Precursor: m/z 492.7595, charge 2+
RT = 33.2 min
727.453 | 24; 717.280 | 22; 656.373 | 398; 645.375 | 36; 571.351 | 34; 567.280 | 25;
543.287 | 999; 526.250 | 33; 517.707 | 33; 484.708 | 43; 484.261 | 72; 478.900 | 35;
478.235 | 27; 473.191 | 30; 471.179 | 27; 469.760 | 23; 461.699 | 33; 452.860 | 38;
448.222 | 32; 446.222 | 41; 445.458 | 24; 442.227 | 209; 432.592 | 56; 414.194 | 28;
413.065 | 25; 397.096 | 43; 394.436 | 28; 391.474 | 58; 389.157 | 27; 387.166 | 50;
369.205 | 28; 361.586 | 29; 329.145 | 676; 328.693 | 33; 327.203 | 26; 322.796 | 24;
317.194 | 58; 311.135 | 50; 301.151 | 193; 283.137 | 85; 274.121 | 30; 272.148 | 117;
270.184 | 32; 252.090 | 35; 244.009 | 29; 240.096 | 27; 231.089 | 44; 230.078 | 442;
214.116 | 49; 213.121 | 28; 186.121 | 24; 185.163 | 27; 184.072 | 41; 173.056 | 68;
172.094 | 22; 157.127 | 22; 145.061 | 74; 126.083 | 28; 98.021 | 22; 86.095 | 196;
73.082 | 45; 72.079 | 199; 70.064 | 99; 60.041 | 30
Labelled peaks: 70.064 = P immonium, 72.079 = V immonium, 73.082 = V immonium+i, 86.095 = L/I immonium, 145.061 = a2, 173.056 = b2, 230.078 = b3, 272.148 = y5(2+), 301.151 = a4, 311.135 = b4-H2O, 317.194 = y3, 327.203 = int(GGVI), 328.693 = y6(2+), 329.145 = b4, 442.227 = b5, 543.287 = y5, 656.373 = y6
ID: DGGVIPEAAR (confident, 98%)
Mods: none | Precursor error: +0.9 ppm | Backbone bonds with an ion: 5 of 9 | Protein's organism: Haloferax mediterranei | Measured neutral mass: 983.504 Da | Order taken from the database: D1-G2, P6-E7, A8-R10

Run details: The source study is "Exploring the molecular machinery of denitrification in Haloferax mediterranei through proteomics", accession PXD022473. Organism(s): Haloferax mediterranei ATCC 33500. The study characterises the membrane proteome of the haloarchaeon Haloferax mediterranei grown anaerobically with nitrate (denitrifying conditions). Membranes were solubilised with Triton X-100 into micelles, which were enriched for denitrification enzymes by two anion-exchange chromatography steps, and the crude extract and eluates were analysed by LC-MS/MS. Sample conditions: strain: R-4 (ATCC 33500); material: membrane fraction (detergent micelles); genotype: wild type; treatment: anaerobic with 50 mM nitrate (denitrifying); time: 6 days anaerobic incubation; medium: 20% salt water with 0.5% yeast extract; extract: Triton X-100 solubilised membrane proteins; method: reversed-phase peptide LC, positive ESI QTOF, Auto MS/MS. Digestion protease: trypsin. Fragmentation by CID.